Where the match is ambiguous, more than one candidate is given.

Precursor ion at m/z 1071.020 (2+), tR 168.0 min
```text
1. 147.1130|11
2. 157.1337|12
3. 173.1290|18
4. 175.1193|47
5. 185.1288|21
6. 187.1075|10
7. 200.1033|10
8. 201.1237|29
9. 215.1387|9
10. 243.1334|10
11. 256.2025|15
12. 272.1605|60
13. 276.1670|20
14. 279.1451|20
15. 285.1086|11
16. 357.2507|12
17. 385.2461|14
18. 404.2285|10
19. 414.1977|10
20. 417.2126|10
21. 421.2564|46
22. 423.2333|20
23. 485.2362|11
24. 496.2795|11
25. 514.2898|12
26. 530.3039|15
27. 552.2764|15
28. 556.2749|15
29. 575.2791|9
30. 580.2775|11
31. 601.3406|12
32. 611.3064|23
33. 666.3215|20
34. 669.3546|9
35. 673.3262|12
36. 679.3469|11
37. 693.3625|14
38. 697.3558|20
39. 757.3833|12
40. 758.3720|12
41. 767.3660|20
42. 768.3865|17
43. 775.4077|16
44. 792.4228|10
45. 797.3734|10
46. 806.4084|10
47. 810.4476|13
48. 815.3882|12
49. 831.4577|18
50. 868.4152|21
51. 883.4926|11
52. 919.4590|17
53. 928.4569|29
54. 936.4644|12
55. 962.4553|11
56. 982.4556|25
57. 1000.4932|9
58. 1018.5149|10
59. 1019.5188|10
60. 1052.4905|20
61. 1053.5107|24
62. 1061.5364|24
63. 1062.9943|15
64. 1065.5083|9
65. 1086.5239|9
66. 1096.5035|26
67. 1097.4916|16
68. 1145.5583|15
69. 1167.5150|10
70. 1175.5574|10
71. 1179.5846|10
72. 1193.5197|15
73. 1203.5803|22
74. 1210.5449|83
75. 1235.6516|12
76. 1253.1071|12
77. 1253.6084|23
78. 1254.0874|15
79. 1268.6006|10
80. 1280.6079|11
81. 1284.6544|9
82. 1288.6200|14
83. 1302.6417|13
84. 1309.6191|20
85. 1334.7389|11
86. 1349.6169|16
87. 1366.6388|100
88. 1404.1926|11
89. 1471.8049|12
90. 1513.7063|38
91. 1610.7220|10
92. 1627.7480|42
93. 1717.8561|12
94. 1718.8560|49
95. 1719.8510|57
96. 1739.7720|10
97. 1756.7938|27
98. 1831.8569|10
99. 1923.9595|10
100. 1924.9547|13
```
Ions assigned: 175.1193 = y1 +R, 276.1670 = y2 +T, 423.2333 = y3 +F, 552.2764 = y4 +E, 666.3215 = y5 +N, 767.3660 = y6 +T, 868.4152 = y7 +T, 982.4556 = y8 +N, 1096.5035 = y9 +N, 1210.5449 = y10 +N, 1309.6191 = y11 +V, 1366.6388 = y12 +G, 1513.7063 = y13 +F, 1627.7480 = y14 +N, 1756.7938 = y15 +E, 201.1237 = b2 +SI, 272.1605 = b3 +A, 385.2461 = b4 +L, 514.2898 = b5 +E, 775.4077 = b7 +NF, 1193.5197 = y10-NH3, 1349.6169 = y12-NH3, 1610.7220 = y14-NH3, 1739.7720 = y15-NH3, 962.4553 = y17-NH3++, 496.2795 = b5-H2O, 611.3064 = b6-NH3, 757.3833 = b7-H2O, 758.3720 = b7-NH3, 815.3882 = b8-NH3, 173.1290 = a2, 357.2507 = a4, 157.1337 = int(IA-CO), 185.1288 = int(IA), 215.1387 = int(LE-CO), 243.1334 = int(LE)
Putative peptide: SIALENFGVNNNTTNEFTR
Chance of being right: 0.99
Next best: n/a
Molecular formula: C91H141N27O33
Precursor neutral mass: 2140.025 Da

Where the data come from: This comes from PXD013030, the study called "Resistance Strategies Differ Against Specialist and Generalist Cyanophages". The sample: organism: Synechococcus; treatment: cyanophage infection. The proteins had been digested by trypsin. Instrument used: Q Exactive. Fragmentation used: HCD.